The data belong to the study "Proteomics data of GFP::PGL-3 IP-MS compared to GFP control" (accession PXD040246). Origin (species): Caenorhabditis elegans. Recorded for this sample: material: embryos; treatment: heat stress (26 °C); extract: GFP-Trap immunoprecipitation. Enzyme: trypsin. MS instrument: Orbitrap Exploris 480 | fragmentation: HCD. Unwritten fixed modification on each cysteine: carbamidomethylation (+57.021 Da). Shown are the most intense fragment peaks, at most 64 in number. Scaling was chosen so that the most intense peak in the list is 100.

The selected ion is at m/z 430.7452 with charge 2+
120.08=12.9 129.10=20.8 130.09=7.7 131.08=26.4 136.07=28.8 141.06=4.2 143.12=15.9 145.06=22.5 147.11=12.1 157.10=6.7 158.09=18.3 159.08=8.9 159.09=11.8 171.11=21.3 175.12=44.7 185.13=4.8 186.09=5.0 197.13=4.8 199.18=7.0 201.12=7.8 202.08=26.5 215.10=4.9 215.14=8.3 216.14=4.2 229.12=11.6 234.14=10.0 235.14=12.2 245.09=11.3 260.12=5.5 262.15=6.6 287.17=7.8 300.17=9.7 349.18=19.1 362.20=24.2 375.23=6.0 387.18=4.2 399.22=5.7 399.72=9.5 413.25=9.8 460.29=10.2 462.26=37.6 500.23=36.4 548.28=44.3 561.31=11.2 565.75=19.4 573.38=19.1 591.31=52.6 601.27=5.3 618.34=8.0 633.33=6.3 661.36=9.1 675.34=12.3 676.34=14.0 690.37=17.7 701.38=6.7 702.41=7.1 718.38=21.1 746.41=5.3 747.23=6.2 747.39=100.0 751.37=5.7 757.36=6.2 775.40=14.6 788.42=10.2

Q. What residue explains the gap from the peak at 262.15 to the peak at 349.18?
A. The separation is 87.03, consistent with serine (S) at residue mass 87.03.

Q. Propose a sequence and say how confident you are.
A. IGVEISSR
Estimated probability: 0.99
Other contenders: none in contention

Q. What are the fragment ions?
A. 175.12 (y1) | 262.15 (y2) | 349.18 (y3) | 462.26 (y4) | 591.31 (y5) | 690.37 (y6) | 747.39 (y7) | 171.11 (b2) | 399.22 (b4) | 158.09 (y1-NH3) | 143.12 (a2)

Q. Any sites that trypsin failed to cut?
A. No.

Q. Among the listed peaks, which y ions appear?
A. y1, y2, y3, y4, y5, y6 and y7.

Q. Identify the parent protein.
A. Endoribonuclease dcr-1 (dcr-1, P34529), residues 1117 to 1124.

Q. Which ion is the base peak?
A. Peak m/z 747.39 -> y7: the last 7 residues (GVEISSR), charge 1+.